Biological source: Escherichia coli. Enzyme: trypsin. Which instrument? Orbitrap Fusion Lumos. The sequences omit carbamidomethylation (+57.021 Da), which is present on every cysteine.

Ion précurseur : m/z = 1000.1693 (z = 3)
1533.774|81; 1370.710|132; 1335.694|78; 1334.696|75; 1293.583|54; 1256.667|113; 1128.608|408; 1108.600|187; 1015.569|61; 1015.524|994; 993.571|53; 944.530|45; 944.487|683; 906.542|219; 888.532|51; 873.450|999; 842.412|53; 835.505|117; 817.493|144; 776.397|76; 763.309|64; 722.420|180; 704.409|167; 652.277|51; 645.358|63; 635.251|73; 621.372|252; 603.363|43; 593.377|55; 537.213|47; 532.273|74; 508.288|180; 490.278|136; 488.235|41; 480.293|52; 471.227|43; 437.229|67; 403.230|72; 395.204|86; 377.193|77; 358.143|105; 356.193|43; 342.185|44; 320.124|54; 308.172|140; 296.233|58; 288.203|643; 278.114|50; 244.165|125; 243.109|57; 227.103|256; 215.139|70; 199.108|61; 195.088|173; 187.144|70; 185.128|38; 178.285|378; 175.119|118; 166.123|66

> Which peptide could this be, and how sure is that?
GHISLITLASDPEMYNQLAAPMLEDLR (prob. 0.99)

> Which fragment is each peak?
175.119  y1
185.128  int LA
187.144  int IT-CO
195.088  b2
199.108  int PE-CO
215.139  int IT
227.103  int PE
243.109  int NQ
278.114  int YN
288.203  y2
308.172  b3
342.185  int PML
356.193  int NQL
358.143  int PEM
377.193  b4-H2O
395.204  b4
403.230  y3
437.229  y7^2
471.227  int PMLE
480.293  a5
490.278  b5-H2O
508.288  b5
532.273  y4
537.213  int MYNQ
593.377  a6
603.363  b6-H2O
621.372  b6
635.251  int PEMYN
645.358  y5
704.409  b7-H2O
722.420  b7
763.309  int PEMYNQ
776.397  y6
817.493  b8-H2O
835.505  b8
873.450  y7
888.532  b9-H2O
906.542  b9
944.487  y8
993.571  b10
1015.524  y9
1108.600  b11
1128.608  y10
1256.667  y11
1334.696  b13
1335.694  b13 isotope
1370.710  y12
1533.774  y13

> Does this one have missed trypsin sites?
Missed sites: 0.

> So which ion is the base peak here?
The ion at m/z 873.450 is y7, corresponding to the last 7 residues (PMLEDLR), charge 1+.

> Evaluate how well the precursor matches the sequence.
A theoretical m/z of 1000.1719 puts the error at -2.6 ppm.